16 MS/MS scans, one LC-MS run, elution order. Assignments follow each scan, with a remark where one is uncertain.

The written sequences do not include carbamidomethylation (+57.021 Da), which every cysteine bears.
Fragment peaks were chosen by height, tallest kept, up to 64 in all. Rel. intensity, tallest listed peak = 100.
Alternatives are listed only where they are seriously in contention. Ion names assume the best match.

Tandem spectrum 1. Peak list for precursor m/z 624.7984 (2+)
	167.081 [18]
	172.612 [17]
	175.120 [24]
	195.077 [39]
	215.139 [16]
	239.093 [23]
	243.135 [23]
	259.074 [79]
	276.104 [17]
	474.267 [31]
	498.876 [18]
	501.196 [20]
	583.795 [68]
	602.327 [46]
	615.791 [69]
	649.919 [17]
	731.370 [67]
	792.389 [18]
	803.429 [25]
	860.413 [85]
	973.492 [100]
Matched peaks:
y1 +R: 175.120
y4 +EAV: 474.267
y5 +Q: 602.327
y6 +E: 731.370
y7 +E: 860.413
y8 +I: 973.492
b2 +QM[+15.9949]: 276.104
b2-NH3: 259.074
precursor-H2O^2: 615.791
internal-IE-CO: 215.139
internal-IE: 243.135
Suggested sequence: QM[+15.9949]IEEQEAVR
Match probability: 0.99
Cleavages seen: 6 of 9 | Order taken from the database: Q1-M2, E7-V9

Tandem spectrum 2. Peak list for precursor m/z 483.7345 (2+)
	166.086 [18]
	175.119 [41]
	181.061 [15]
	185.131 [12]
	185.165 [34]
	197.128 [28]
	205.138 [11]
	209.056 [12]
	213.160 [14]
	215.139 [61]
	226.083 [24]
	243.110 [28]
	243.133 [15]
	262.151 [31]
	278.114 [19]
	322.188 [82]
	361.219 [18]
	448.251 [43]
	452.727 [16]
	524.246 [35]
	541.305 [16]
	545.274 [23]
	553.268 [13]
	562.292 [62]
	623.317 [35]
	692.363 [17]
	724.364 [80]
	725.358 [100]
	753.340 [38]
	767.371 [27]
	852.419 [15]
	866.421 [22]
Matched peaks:
y1 +R: 175.119
y2 +F: 322.188
y4 +SD: 524.246
y5 +V: 623.317
y6 +T: 724.364
y7 +Q: 852.419
b2 +NQ: 243.110
b2-NH3: 226.083
Suggested sequence: NQTVSDFR
Match probability: 0.99
Cleavages seen: 6 of 7 | Order taken from the database: S5-D6

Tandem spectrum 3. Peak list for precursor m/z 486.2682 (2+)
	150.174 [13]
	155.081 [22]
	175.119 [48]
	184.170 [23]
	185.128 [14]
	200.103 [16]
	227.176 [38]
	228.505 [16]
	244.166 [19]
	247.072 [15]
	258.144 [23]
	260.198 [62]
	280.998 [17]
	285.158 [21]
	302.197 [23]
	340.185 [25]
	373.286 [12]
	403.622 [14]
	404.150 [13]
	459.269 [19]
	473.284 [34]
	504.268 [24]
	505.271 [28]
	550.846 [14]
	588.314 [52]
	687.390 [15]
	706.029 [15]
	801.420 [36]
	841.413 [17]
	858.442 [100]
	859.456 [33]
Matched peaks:
y1 +R: 175.119
y4 +QAV: 473.284
y5 +D: 588.314
y6 +V: 687.390
y7 +N: 801.420
y8 +G: 858.442
b3 +IGN: 285.158
y8-NH3: 841.413
Suggested sequence: IGNVDQAVR
Match probability: 0.99
Cleavages seen: 6 of 8 | Order taken from the database: Q6-V8

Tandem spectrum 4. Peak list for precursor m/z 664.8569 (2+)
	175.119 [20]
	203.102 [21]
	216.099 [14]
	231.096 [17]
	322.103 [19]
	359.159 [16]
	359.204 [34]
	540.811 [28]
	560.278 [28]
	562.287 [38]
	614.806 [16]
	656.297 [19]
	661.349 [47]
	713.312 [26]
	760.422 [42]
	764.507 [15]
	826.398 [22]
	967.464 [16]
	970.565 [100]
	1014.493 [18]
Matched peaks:
y6: 562.287
y7 +V: 661.349
y8 +V: 760.422
y10 +PI: 970.565
b2 +TE: 231.096
b3 +Q: 359.159
y11-H2O^2: 540.811
a2: 203.102
Suggested sequence: TEQPIVVGGETAK
Match probability: 0.90
Cleavages seen: 5 of 12 | Protein match: AvrPto-interacting protein 1 (API1, A0A1P8SF08) | Order taken from the database: T1-E2, P4-I5, G8-K13

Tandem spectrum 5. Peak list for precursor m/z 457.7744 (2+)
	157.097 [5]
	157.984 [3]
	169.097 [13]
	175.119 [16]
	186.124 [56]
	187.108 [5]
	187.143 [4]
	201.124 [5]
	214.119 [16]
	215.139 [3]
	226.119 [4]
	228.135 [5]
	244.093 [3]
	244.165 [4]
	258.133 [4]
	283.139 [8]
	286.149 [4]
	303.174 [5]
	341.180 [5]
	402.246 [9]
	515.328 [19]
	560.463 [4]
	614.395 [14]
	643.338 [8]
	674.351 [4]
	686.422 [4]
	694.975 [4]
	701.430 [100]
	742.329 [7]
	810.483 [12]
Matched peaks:
y1 +R: 175.119
y2 +Q: 303.174
y3 +V: 402.246
y4 +L: 515.328
y5 +V: 614.395
y6 +S: 701.430
b2 +NV: 214.119
y2-NH3: 286.149
b3-H2O: 283.139
a2: 186.124
internal-VS-H2O: 169.097
internal-VS: 187.108
internal-VQ: 228.135
Suggested sequence: NVSVLVQR
Match probability: 0.99
Cleavages seen: 6 of 7 | Order taken from the database: N1-V2

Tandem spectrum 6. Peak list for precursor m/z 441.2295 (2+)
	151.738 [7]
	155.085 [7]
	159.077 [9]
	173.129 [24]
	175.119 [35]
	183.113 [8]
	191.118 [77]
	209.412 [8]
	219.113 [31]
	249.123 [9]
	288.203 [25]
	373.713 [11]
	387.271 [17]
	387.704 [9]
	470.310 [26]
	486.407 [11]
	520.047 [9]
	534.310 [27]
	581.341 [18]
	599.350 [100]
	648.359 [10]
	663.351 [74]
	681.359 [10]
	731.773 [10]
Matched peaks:
y1 +R: 175.119
y2 +I: 288.203
y3 +V: 387.271
y4 +M[+15.9949]: 534.310
y5 +E: 663.351
b2 +AF: 219.113
y4-CH4SO: 470.310
y5-CH4SO: 599.350
a2: 191.118
Suggested sequence: AFEM[+15.9949]VIR
Match probability: 0.99
Cleavages seen: 5 of 6 | Protein match: Ras-related protein RABA5c-like (LOC104238862, A0A1U7XYP6) | Order taken from the database: A1-F2

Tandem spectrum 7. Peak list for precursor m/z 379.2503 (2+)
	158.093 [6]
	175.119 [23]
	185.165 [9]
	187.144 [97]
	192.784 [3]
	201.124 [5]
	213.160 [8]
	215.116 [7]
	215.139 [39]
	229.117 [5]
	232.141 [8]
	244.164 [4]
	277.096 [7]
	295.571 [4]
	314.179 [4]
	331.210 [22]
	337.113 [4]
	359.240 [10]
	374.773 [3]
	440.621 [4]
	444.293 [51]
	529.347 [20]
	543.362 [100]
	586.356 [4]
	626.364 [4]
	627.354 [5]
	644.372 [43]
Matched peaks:
y1 +R: 175.119
y2 +G: 232.141
y3 +V: 331.210
y4 +L: 444.293
y5 +V: 543.362
b2 +TL: 215.139
y1-NH3: 158.093
y2-NH3: 215.116
y3-NH3: 314.179
a2: 187.144
internal-LV-CO: 185.165
internal-LV: 213.160
Suggested sequence: TLVLVGR
Match probability: 0.99
Cleavages seen: 5 of 6 | Order taken from the database: T1-L2

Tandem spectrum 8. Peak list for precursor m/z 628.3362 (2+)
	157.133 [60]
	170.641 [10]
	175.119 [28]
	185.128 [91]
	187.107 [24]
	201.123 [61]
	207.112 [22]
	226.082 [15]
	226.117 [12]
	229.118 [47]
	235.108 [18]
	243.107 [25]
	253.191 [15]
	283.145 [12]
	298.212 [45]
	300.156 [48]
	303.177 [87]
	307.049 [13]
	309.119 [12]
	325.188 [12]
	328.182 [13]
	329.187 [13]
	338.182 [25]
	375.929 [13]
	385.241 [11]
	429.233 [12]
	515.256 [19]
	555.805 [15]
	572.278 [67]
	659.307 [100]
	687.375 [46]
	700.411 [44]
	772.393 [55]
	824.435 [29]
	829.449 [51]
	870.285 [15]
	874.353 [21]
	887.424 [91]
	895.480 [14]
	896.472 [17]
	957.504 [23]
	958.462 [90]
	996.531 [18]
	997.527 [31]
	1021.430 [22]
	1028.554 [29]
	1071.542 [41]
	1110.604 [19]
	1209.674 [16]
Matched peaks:
y1 +R: 175.119
y2 +Q: 303.177
y4 +PD: 515.256
y5 +G: 572.278
y6 +S: 659.307
y7 +L: 772.393
y8 +D: 887.424
y9 +A: 958.462
y10 +L: 1071.542
b2 +AL: 185.128
b3 +L: 298.212
a2: 157.133
internal-LS: 201.123
internal-DL: 229.118
internal-LAD: 300.156
Suggested sequence: ALLADLSGPDQR
Match probability: 0.99
Cleavages seen: 9 of 11 | Order taken from the database: A1-L2, P9-D10

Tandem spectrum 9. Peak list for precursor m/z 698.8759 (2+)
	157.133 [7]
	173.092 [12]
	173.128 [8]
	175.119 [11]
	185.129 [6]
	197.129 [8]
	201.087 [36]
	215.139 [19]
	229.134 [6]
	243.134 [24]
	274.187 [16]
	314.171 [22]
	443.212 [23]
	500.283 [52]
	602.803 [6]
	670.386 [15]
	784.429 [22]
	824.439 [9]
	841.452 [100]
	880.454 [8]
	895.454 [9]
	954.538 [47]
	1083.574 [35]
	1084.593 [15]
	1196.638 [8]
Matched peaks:
y1 +R: 175.119
y2 +V: 274.187
y4 +PE: 500.283
y6 +GL: 670.386
y7 +N: 784.429
y8 +G: 841.452
y9 +L: 954.538
y10 +E: 1083.574
b2 +AE: 201.087
b3 +I: 314.171
b4 +E: 443.212
a2: 173.092
internal-EI-CO: 215.139
internal-EI: 243.134
Suggested sequence: AEIELGNGLPEVR
Match probability: 0.99
Cleavages seen: 9 of 12 | Order taken from the database: A1-E2, G8-L9, P10-E11

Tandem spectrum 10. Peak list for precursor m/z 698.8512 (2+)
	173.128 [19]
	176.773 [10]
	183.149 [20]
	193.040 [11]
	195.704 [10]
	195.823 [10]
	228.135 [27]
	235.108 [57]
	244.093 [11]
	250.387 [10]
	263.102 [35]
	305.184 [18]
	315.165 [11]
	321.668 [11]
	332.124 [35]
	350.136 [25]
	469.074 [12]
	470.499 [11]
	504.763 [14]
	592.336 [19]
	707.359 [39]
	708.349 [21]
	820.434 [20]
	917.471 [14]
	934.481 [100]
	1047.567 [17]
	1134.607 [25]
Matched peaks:
y3 +SAK: 305.184
y6 +SSI: 592.336
y7 +D: 707.359
y8 +L: 820.434
y9 +N: 934.481
y10 +I: 1047.567
y11 +S: 1134.607
b2 +DF: 263.102
b3 +S: 350.136
y9-NH3: 917.471
b3-H2O: 332.124
a2: 235.108
internal-IN: 228.135
internal-SIN: 315.165
Suggested sequence: DFSINLDSSISAK
Match probability: 0.99
Cleavages seen: 7 of 12 | Order taken from the database: D1-F2, S8-I10, S11-K13

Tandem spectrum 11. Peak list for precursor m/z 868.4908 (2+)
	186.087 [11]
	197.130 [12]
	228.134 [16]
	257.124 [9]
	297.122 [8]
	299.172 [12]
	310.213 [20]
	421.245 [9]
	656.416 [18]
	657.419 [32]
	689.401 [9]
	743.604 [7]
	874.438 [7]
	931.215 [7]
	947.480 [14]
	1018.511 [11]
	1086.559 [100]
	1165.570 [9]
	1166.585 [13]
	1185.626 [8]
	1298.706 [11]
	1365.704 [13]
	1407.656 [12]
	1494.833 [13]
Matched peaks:
y9: 1086.559
y10 +V: 1185.626
y11 +L: 1298.706
y13 +PV: 1494.833
b4-NH3: 421.245
internal-LPV: 310.213
Suggested sequence: QLPVLVPYIPTENPR
Match probability: 0.90
Cleavages seen: 4 of 14 | Order taken from the database: Q1-L2, P3-V4, P7-R15

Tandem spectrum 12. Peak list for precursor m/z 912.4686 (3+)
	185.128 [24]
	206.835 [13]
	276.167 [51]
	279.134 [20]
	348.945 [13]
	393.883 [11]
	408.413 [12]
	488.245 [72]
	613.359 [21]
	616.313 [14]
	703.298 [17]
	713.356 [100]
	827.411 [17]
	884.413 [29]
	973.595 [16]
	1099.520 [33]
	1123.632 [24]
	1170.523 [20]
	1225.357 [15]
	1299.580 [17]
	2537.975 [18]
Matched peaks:
y2 +TR: 276.167
y4 +PD: 488.245
y6 +GA: 616.313
y7 +P: 713.356
y8 +N: 827.411
y9 +G: 884.413
y11 +TN: 1099.520
y13 +EA: 1299.580
b2 +LA: 185.128
b6: 613.359
b11: 1123.632
Suggested sequence: LALTDVTPAQLLAEEATNGNPGAPDTR
Match probability: 0.90
Cleavages seen: 11 of 26 | Order taken from the database: L1-A2, L3-V6, T7-L11, L12-E14, E15-A16, T17-N18, G22-A23, P24-D25, T26-R27

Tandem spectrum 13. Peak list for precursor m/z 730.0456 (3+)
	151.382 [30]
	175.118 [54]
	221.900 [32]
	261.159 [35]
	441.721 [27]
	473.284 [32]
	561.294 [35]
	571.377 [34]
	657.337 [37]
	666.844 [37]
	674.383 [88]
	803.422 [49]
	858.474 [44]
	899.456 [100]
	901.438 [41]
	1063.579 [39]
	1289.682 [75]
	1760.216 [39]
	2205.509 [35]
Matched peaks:
y1 +R: 175.118
y5: 561.294
y6 +L: 674.383
y7 +E: 803.422
y9 +FL: 1063.579
y11 +PE: 1289.682
b6: 657.337
b8 +IE: 899.456
b8-NH3^2: 441.721
internal-FL: 261.159
Suggested sequence: IRGTDNIEPEFLELVEASR
Match probability: 0.90
Cleavages seen: 7 of 18 | Order taken from the database: I1-N6, I7-E8, P9-E10, F11-L12, V15-S18

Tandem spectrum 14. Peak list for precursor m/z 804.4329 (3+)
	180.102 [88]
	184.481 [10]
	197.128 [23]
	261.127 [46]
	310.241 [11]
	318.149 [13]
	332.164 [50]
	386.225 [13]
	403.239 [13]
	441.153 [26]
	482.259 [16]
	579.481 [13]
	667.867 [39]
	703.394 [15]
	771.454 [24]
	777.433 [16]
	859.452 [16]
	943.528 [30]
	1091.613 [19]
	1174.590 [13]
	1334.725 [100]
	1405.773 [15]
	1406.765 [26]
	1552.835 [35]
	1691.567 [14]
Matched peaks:
y7: 771.454
y7^2: 386.225
y9 +AT: 943.528
y12 +PFF: 1334.725
y12^2: 667.867
y13 +A: 1405.773
y13^2: 703.394
y14 +F: 1552.835
b2 +LM[+15.9949]: 261.127
b3 +A: 332.164
b8: 859.452
b2-CH4SO: 197.128
internal-M[+15.9949]AV: 318.149
Suggested sequence: LM[+15.9949]AVESLVFAPFFATHGGILFK
Match probability: 0.45
Could also be: LM[+15.9949]AVESLVFAPFFATHGGLLFK (0.45)
I/L variants: identical fragment masses.

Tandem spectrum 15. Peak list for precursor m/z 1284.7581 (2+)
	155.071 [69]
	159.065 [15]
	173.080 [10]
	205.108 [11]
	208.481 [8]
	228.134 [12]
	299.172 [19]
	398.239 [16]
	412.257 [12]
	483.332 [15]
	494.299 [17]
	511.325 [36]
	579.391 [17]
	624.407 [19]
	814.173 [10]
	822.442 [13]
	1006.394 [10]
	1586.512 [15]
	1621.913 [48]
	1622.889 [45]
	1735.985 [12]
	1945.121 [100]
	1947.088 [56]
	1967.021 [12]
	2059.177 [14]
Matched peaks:
y7: 822.442
y14: 1621.913
y17 +PIL: 1945.121
b4: 412.257
b5 +V: 511.325
b6 +L: 624.407
b5-NH3: 494.299
a5: 483.332
internal-QV: 228.134
internal-GIQ: 299.172
internal-GIQV: 398.239
Suggested sequence: LGIQVLPILPITEVLFSDVQFVK
Match probability: 0.60

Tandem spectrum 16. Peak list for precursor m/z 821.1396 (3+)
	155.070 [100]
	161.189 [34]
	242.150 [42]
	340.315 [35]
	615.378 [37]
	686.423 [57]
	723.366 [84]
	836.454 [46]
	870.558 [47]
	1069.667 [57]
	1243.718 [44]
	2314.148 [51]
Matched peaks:
y6: 615.378
y7 +A: 686.423
y9 +AL: 870.558
y14: 1243.718
b7: 723.366
b8 +L: 836.454
internal-LQ: 242.150
Suggested sequence: [-17.0265]-QLALQEGLLVGISSGAAALAAIQVGK
Match probability: 0.60

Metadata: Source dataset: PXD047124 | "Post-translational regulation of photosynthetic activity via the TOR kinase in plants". The sample comes from Nicotiana benthamiana. Conditions of this sample: material: leaf; treatment: biotin labelling; extract: streptavidin enrichment of biotinylated proteins. Enzyme: trypsin. Fragmentation: HCD; instrument: Q Exactive.